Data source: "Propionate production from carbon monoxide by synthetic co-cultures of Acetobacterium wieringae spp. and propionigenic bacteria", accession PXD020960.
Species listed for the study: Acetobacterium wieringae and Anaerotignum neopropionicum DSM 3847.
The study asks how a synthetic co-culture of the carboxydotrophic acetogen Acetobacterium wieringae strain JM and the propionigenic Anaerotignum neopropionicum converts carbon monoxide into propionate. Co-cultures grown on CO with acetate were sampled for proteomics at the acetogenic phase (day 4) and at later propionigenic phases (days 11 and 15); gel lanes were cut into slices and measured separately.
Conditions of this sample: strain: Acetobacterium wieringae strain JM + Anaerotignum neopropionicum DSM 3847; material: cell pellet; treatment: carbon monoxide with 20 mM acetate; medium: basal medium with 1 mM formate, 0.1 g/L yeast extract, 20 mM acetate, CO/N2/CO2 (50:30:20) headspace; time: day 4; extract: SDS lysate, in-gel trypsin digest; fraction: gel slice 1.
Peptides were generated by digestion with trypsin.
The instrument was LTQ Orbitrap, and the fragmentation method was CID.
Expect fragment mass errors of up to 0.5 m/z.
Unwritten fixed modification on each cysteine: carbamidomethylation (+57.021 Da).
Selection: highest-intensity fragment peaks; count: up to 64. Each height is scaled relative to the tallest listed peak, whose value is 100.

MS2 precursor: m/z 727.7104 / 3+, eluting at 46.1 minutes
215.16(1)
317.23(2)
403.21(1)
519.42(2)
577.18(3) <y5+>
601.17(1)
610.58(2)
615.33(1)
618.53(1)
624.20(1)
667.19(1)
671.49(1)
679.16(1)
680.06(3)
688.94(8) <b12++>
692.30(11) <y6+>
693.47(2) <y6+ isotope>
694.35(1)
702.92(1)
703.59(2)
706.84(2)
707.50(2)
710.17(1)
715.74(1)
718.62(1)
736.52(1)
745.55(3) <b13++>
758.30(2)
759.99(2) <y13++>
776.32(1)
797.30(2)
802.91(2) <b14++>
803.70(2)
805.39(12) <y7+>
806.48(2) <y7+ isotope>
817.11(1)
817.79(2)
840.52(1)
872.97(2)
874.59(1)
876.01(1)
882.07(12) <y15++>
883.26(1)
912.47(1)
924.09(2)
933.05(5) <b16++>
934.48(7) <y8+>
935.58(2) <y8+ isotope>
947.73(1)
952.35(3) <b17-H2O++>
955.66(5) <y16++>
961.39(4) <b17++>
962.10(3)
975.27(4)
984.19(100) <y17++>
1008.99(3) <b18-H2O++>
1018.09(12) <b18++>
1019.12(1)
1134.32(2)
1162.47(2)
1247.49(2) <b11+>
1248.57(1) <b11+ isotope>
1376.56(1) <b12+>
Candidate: TLGFEDLKDDLELDM[Oxidation]IGLK, probability 0.99
Modified residues: oxidation on M15 | Formula: C96H157N21O34S | Calculated mass: 2180.0923 Da | Mass error: +7.8 ppm | Backbone bonds with an ion: 11 of 18 | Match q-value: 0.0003 | Stretches of unproven order: T1-L2, E5-D6, L7-L11, M15-I16